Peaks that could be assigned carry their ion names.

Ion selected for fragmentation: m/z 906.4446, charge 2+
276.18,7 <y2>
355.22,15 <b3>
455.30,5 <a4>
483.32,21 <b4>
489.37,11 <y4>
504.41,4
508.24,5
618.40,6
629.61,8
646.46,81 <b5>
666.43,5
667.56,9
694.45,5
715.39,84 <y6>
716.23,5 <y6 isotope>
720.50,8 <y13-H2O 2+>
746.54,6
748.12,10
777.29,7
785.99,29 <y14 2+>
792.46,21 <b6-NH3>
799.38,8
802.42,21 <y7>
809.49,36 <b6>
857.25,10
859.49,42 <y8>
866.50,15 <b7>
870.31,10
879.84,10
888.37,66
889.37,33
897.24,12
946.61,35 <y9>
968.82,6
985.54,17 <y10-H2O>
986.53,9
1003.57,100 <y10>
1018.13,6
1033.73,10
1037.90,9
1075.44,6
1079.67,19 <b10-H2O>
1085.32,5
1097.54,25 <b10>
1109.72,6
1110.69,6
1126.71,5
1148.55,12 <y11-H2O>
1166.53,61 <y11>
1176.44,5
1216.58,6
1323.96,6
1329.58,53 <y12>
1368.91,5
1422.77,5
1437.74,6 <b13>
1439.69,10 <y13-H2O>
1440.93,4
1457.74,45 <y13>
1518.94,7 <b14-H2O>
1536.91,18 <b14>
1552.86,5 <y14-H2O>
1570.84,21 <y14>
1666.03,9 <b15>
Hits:
* [+57.0215]-IAIQYYGSGSPENVEK - 0.75
Observed mass: 1810.875 Da

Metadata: The sample under study is from Staphylococcus aureus subsp. aureus str. Newman. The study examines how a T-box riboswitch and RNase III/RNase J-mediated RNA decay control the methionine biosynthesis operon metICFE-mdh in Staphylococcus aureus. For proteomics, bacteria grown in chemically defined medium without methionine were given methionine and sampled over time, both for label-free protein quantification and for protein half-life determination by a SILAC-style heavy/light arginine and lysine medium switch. Proteins were digested with trypsin. Fragments were measured at unit resolution, so match them within 0.5 m/z.